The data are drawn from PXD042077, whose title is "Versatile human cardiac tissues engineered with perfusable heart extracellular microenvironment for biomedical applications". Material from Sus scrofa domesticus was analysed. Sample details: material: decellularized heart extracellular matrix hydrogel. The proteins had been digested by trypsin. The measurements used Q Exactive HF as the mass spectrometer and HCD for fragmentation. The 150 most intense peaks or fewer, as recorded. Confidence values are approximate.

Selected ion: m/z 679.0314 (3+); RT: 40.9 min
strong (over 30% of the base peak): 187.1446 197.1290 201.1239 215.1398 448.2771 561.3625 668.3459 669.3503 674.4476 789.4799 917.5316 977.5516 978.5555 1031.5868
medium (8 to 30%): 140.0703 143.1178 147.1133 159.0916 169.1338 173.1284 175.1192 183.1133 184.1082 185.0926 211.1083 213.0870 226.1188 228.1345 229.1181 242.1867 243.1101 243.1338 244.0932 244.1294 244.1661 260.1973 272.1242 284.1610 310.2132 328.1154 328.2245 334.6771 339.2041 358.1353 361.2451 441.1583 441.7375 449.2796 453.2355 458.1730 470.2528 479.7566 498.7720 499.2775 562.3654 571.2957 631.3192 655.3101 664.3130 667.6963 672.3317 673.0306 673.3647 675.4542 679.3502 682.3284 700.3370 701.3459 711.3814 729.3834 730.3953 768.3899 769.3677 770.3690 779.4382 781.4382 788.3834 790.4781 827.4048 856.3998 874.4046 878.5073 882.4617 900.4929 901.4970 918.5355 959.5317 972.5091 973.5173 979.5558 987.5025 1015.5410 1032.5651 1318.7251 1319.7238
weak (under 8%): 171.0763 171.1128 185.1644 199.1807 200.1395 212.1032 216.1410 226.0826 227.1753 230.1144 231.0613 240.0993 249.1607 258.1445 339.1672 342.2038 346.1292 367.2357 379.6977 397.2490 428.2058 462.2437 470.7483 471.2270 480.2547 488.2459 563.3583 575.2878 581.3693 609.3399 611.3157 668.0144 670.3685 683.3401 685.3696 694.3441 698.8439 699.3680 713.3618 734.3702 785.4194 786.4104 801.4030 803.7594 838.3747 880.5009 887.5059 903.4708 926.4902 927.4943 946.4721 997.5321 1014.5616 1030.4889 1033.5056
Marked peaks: y1 147.11; b2-H2O 212.10; b2-NH3 213.09; b2 230.11; y2-H2O 242.19; y2 260.20; int DLL 342.20; int NQD 358.14; y3 361.25; y4 448.28; y4 13C 449.28; b4-H2O 458.17; y5 561.36; y5 13C 562.37; precursor-H2O+++ 673.03; precursor-H2O+++ 13C 673.36; y6 674.45; y6 13C 675.45; b6-NH3 700.34; b6-NH3 13C 701.35; y7 789.48; y7 13C 790.48; b8-NH3 874.40; y8 917.53; y8 13C 918.54; y9-NH3 1014.56; y9 1031.59; y12 1318.73; y12 13C 1319.72
Top hit: QTMDKLSSLNQDLLSTLK
Chance of being right: 99%
PTMs: none; Elemental formula: C86H151N23O31S; Theoretical neutral mass: 2034.0667 Da; Error: +2.8 ppm; Share of listed intensity explained: 26%; Backbone bonds with an ion: 11 of 17; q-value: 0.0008; Precursor neutral mass: 2034.072 Da; Order not fixed by the main ion series: Q1-T2, M3-L6, S7-L9